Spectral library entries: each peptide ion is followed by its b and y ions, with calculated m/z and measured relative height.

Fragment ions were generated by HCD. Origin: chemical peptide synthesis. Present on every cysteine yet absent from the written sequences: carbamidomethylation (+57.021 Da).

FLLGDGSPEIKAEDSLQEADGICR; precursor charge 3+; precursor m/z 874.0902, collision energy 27
	175.119 [51] [y1]
	261.160 [999] [b2]
	335.150 [84] [y2]
	374.244 [206] [b3]
	431.265 [70] [b4]
	474.714 [27] [y8++]
	505.255 [410] [y4]
	546.292 [59] [b5]
	614.832 [48] [b12++]
	620.282 [189] [y5]
	690.346 [67] [b7]
	691.319 [274] [y6]
	796.373 [91] [y14++]
	820.362 [321] [y7]
	948.420 [265] [y8]
	965.962 [409] [y17++]
	1009.478 [72] [y18++]
	1037.989 [262] [y19++]
	1061.504 [50] [y9]
	1095.503 [167] [y20++]
	1124.013 [539] [y21++]
	1148.536 [110] [y10]
	1180.555 [569] [y22++]
	1263.563 [86] [y11]
	1392.606 [41] [y12]
	1463.643 [78] [y13]

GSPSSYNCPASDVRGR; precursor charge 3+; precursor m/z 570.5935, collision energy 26
	145.061 [99] [b2]
	175.119 [9] [y1]
	244.159 [192] [y4++]
	329.146 [14] [b4]
	416.178 [9] [b5]
	429.233 [109] [y8++]
	487.310 [34] [y4]
	509.248 [132] [y9++]
	566.270 [293] [y10++]
	647.802 [374] [y11++]
	691.318 [847] [y12++]
	734.833 [999] [y13++]
	739.820 [215] [b14++]
	783.360 [885] [y14++]

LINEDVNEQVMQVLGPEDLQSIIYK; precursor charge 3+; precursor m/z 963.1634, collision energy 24
	147.113 [64] [y1]
	310.176 [128] [y2]
	423.260 [101] [y3]
	585.288 [59] [b5]
	603.324 [572] [y10++]
	623.376 [113] [y5]
	631.835 [310] [y11++]
	684.356 [100] [b6]
	688.377 [146] [y12++]
	927.442 [84] [b8]
	979.546 [77] [y8]
	1055.500 [178] [b9]
	1154.569 [297] [b10]
	1205.641 [641] [y10]
	1262.663 [999] [y11]
	1285.609 [141] [b11]
	1375.747 [260] [y12]
	1413.668 [158] [b12]
	1512.736 [111] [b13]
	1625.820 [62] [b14]

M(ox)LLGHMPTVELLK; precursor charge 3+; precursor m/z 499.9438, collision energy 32
	147.113 [263] [y1]
	187.144 [16] [y3++]
	260.197 [158] [y2]
	261.127 [106] [b2]
	284.649 [93] [b5++]
	301.200 [10] [y5++]
	350.169 [9] [b6++]
	373.281 [114] [y3]
	374.211 [63] [b3]
	400.250 [471] [y7++]
	431.232 [81] [b4]
	465.770 [21] [y8++]
	502.324 [153] [y4]
	534.299 [111] [y9++]
	562.810 [140] [y10++]
	568.291 [235] [b5]
	601.392 [183] [y5]
	619.352 [183] [y11++]
	675.894 [63] [y12++]
	699.332 [41] [b6]
	702.440 [205] [y6]
	799.492 [999] [y7]
	897.432 [18] [b8]
	930.533 [176] [y8]
	996.501 [14] [b9]
	1067.592 [8] [y9]
	1124.613 [10] [y10]
	1125.543 [22] [b10]

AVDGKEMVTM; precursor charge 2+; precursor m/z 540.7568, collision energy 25
	150.058 [294] [y1]
	171.113 [309] [b2]
	251.106 [517] [y2]
	286.140 [42] [b3]
	350.174 [23] [y3]
	415.707 [24] [b8++]
	455.704 [23] [y8++]
	466.231 [60] [b9++]
	471.256 [22] [b5]
	505.238 [32] [y9++]
	600.299 [25] [b6]
	731.339 [119] [b7]
	738.352 [13] [y6]
	795.374 [94] [y7]
	830.408 [493] [b8]
	910.401 [999] [y8]
	931.455 [232] [b9]

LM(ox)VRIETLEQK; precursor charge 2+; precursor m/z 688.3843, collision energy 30
	147.113 [684] [y1]
	261.127 [59] [b2]
	275.171 [510] [y2]
	430.239 [93] [b7++]
	551.302 [90] [b9++]
	618.346 [74] [y5]
	758.423 [116] [b6]
	859.471 [114] [b7]
	972.555 [474] [b8]
	1101.597 [999] [b9]
	1229.656 [350] [b10]

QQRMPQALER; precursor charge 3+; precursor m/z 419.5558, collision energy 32
	175.119 [664] [y1]
	207.116 [80] [b3++]
	209.126 [31] [y3++]
	244.645 [6] [y4++]
	257.124 [14] [b2]
	272.637 [20] [b4++]
	304.162 [228] [y2]
	321.163 [81] [b5++]
	357.201 [66] [y6++]
	413.226 [96] [b3]
	417.246 [484] [y3]
	422.721 [13] [y7++]
	488.283 [999] [y4]
	500.771 [310] [y8++]
	541.774 [50] [b9++]
	544.266 [57] [b4]
	564.801 [204] [y9++]
	616.341 [232] [y5]
	641.319 [175] [b5]
	713.394 [295] [y6]
	769.377 [17] [b6]
	844.435 [37] [y7]